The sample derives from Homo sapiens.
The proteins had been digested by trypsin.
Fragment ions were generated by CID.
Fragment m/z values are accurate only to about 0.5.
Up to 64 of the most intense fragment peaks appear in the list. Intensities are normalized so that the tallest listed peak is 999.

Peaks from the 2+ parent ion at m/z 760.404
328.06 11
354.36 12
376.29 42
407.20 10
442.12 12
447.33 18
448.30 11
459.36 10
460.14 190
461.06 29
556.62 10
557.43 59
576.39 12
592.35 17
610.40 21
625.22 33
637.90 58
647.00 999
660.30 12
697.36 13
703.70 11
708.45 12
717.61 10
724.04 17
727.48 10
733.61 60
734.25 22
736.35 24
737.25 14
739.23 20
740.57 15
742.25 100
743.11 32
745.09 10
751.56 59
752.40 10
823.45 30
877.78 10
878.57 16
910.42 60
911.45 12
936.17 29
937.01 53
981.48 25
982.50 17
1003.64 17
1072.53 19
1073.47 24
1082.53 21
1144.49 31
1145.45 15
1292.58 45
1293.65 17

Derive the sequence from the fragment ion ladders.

Precursor (2+) at m/z 760.404: neutral mass 1518.793 Da.

y series, reading in from the C-terminus, initial value water plus a proton (19.018):
y1 376.29: +357.27 = K(+229.16)
y2 447.33: +71.04 = A
y3 576.39: +129.06 = E
y4 736.35: +159.96 = C(+57.02)
y5 823.45: +87.10 = S
y6 910.42: +86.97 = S
y7 981.48: +71.06 = A
y8 1082.53: +101.05 = T
y10 1292.58: +210.05 = a gap that fits L/I + P (order open)
Remaining mass between the last y ion and MH+: 227.22 = a gap that fits A + R, or L/I + N, or Q + V (order open)

For the b series, read from the N-terminus and start from a proton (1.007):
b ion 610.40: +609.39 = an unresolved gap
b ion 1073.47: +463.07 = an unresolved gap
b ion 1144.49: +71.02 = A
Mass difference, last b ion to MH+ minus H2O: 357.30 = K(+229.16)

So far the sequence reads (227.22 Da)(210.05 Da)TASSC[+57.0215]EAK[+229.1629], with masses in place of the unread parts.

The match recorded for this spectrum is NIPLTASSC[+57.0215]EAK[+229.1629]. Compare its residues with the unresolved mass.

227.22 Da is NI, whose residues add up to 227.127.
210.05 Da is PL, whose residues add up to 210.137.
The peptide's calculated mass is 1518.791 Da.

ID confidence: 0.99
Interpreted peaks: 376.29 [y1], 447.33 [y2], 576.39 [y3], 736.35 [y4], 823.45 [y5], 910.42 [y6], 981.48 [y7], 1082.53 [y8], 1292.58 [y10], 647.00 [y10(2+)], 610.40 [b6], 1073.47 [b10], 1144.49 [b11], 637.90 [y10-H2O(2+)], 751.56 [parent-H2O(2+)], 737.25 [y4+i], 911.45 [y6+i], 982.50 [y7+i], 1145.45 [b11+i], 1293.65 [y10+i]